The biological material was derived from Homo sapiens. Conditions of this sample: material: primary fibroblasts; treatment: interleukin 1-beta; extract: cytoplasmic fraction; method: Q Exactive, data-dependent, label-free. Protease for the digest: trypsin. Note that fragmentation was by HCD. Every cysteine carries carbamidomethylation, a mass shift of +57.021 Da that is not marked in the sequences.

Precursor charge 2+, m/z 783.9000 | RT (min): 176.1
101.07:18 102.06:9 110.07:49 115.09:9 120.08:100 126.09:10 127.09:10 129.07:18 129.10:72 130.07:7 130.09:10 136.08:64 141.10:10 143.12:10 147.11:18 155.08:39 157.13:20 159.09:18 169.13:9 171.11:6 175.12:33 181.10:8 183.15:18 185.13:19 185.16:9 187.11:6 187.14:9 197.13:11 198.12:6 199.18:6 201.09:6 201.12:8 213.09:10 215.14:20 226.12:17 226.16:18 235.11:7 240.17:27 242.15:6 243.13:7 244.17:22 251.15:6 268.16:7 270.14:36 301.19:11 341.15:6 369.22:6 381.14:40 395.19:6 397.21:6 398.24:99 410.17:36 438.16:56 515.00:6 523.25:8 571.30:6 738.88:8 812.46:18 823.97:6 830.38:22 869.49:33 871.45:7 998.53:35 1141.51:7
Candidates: {"QGDPGIEGPIGFPGPK with an M+1 precursor": 0.90}
Chemical formula: C71H108N18O22
Calculated monoisotopic mass: 1564.7886 Da
Source protein: Collagen alpha-2(VI) chain (COL6A2, P12110)
Residues whose order the peaks leave open: Q1-I6, P9-F12
Matched peaks:
120.08 imm. F
398.24 y4
129.10 y1-H2O
438.16 b5-NH3
381.14 b4-NH3
998.53 y10
869.49 y9
244.17 y2
226.16 y2-H2O
147.11 y1
812.46 y8
101.07 a1
301.19 y3
130.09 y1-NH3
102.06 imm. E
268.16 int(PGI)